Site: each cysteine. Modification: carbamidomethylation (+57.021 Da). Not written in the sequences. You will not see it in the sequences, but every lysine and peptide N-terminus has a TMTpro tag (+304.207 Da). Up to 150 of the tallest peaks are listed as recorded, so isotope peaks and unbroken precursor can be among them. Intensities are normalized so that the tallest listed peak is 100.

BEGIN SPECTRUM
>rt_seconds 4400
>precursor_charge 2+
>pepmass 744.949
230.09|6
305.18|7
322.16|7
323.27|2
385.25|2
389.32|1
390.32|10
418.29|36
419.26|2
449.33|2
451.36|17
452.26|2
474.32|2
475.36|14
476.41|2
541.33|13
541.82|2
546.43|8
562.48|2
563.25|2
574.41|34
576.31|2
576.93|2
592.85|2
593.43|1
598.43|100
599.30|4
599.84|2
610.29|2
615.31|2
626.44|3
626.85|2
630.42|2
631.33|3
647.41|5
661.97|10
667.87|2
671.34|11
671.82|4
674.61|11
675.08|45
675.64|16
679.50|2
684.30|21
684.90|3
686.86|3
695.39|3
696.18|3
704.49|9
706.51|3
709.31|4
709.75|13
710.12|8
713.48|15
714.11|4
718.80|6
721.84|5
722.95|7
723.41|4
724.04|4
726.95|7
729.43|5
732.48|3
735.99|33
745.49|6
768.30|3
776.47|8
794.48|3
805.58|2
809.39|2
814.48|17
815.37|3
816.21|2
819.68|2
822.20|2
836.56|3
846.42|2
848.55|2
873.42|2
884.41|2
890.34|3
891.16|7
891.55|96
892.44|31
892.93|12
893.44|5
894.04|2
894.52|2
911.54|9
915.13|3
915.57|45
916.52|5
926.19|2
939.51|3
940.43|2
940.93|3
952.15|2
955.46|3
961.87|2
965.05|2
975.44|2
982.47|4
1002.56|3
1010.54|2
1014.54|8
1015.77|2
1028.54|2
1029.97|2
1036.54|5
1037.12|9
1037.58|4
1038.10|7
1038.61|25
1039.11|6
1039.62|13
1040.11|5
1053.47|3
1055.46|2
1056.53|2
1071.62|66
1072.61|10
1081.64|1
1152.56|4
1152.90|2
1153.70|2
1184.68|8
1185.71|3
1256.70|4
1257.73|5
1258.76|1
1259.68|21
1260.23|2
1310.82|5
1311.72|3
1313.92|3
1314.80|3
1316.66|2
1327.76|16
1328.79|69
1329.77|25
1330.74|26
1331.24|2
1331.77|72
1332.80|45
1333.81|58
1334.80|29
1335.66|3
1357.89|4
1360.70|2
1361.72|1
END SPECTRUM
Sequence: LGVTTDFK (99%)
Formula: C56[13C]14H115N11[15N]4O19
Monoisotopic mass: 1487.8845 Da
Bond coverage: 7 of 7
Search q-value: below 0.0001
From protein: Small ribosomal subunit protein uS3 (rpsC, A0A291QDP0)
Residues whose order the peaks leave open: none
Peak labels:
y1: 451.36
y2: 598.43
y3: 713.48
y4: 814.48
y5: 915.57
y6: 1014.54
y7: 1071.62
b1: 418.29
b2: 475.36
b3: 574.41
b5: 776.47
b6: 891.55
b7: 1038.61
y3-H2O: 695.39
a1: 390.32
a3: 546.43
precursor-H2O++: 735.99
b1 iso1: 419.26
y1 iso1: 452.26
b2 iso1: 476.41
y2 iso1: 599.30
y4 iso1: 815.37
b6 iso1: 892.44
y5 iso1: 916.52
y7 iso1: 1072.61

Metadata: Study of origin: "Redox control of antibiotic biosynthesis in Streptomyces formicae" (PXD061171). The sample comes from Streptomyces formicae. Protein digestion was performed with trypsin. Fragmentation: CID; instrument: Orbitrap Eclipse. Fragment m/z values are accurate only to about 0.5.